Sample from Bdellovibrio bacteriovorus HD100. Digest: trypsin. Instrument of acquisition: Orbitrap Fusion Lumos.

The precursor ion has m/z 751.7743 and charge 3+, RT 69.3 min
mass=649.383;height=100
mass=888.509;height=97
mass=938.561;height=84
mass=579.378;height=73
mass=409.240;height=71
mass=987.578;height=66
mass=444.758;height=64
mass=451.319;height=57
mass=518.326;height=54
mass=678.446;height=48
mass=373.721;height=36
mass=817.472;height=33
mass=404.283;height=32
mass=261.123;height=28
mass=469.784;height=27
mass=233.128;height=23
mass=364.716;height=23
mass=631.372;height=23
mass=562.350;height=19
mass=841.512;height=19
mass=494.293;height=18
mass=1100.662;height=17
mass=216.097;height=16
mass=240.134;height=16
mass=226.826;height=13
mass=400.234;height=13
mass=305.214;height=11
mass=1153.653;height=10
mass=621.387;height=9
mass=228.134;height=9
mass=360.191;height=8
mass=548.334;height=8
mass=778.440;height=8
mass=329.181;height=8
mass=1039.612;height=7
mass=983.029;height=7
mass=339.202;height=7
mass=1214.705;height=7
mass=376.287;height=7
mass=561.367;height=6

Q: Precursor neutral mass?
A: It comes to 2252.301 Da, via (m/z − 1.00728) × 3.

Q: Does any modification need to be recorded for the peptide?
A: Yes. Present: a TMTpro tag on the N-terminus and a TMTpro tag on K16.

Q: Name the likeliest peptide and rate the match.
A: [+304.2071]-VSGTPAAVINTPYVQK[+304.2071]
Confidence: 99%

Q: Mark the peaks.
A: 216.097 = internal NT | 228.134 = internal IN | 233.128 = internal PY-CO | 240.134 = internal PAA | 261.123 = internal PY | 305.214 = intact tag | 329.181 = internal INT | 339.202 = internal PAAV | 360.191 = internal PYV | 376.287 = a(1) | 404.283 = b(1) | 451.319 = y(1) | 469.784 = y(5)^2+ | 548.334 = b(3) | 561.367 = y(2)-H2O | 562.350 = y(2)-NH3 | 579.378 = y(2) | 621.387 = a(4) | 631.372 = b(4)-H2O | 649.383 = b(4) | 678.446 = y(3) | 817.472 = b(6) | 841.512 = y(4) | 888.509 = b(7) | 938.561 = y(5) | 987.578 = b(8) | 1039.612 = y(6) | 1100.662 = b(9) | 1153.653 = y(7) | 1214.705 = b(10)

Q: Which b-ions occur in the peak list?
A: b1, b3, b4, b6, b7, b8, b9 and b10.

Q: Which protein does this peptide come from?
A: 2-nitropropane dioxygenase (Bd2156, Q6ML62), residues 231 to 246.

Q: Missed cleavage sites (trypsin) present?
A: None present.